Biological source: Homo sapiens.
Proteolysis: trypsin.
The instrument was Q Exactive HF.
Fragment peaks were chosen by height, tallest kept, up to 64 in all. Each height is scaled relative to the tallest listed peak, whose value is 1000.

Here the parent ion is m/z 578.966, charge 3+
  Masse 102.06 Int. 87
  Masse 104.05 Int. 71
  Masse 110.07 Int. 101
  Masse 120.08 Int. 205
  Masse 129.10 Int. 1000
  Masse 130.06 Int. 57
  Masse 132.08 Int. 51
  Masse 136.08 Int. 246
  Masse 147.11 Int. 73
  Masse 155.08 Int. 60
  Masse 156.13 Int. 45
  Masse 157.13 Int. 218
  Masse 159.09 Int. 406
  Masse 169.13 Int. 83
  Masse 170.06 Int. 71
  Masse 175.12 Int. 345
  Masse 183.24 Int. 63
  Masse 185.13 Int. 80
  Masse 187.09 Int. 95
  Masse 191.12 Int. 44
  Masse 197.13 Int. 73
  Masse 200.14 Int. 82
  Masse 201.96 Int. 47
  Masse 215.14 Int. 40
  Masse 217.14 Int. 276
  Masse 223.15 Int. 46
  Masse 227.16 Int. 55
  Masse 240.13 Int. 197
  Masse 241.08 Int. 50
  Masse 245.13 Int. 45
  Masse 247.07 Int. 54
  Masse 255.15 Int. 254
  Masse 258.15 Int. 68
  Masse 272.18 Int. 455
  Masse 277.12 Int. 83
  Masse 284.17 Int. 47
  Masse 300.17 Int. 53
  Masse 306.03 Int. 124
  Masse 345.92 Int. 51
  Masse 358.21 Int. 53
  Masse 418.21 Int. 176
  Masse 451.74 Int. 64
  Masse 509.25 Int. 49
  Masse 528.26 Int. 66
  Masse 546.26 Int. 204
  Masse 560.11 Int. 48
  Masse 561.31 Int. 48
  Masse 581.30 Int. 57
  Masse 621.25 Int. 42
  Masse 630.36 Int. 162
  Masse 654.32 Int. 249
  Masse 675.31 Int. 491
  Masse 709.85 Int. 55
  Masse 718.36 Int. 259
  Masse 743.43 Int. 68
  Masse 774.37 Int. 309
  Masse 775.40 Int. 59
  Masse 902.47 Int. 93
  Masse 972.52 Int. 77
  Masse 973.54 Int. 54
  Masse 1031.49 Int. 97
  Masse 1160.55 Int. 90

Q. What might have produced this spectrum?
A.
* WIKFEEKVEQGGER: firm

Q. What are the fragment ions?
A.
175.12: y1
418.21: y4
546.26: y5
675.31: y6
774.37: y7
902.47: y8
451.74: y8++
1031.49: y9
1160.55: y10
654.32: y11++
718.36: y12++
300.17: b2
528.26: y5-H2O
709.85: y12-NH3++
272.18: a2
277.12: internal FE
102.06: Imm-E
120.08: Imm-F
159.09: Imm-W

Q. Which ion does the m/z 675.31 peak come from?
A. Ion: y6. m/z: 675.31. Corresponds to the last 6 residues (EQGGER), charge 1+.